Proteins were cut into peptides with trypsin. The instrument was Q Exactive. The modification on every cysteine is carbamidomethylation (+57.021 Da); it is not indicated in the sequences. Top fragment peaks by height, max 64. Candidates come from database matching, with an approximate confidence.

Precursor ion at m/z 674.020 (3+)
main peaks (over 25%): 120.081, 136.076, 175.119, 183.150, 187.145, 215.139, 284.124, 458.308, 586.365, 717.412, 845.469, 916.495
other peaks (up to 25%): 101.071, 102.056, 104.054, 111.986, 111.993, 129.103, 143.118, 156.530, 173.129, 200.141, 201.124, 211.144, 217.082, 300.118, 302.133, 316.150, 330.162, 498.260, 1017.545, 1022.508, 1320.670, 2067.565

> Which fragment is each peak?
175.119 y1 +R, 458.308 y4 +GLI, 586.365 y5 +Q, 717.412 y6 +M, 845.469 y7 +Q, 916.495 y8 +A, 1017.545 y9 +T, 1320.670 y12 +SSE, 215.139 b2 +TL, 330.162 b3 +D, 498.260 b5-H2O, 187.145 a2, 217.082 int(SE), 284.124 int(DSV-H2O), 302.133 int(DSV), 316.150 int(LDS), 101.071 Q immonium, 102.056 E immonium, 104.054 M immonium

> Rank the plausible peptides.
1. TLDSVLASSETAQMQGLIR	secure, 99%

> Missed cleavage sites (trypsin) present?
Count: 0.

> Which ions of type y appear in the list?
y1, y4, y5, y6, y7, y8, y9 and y12.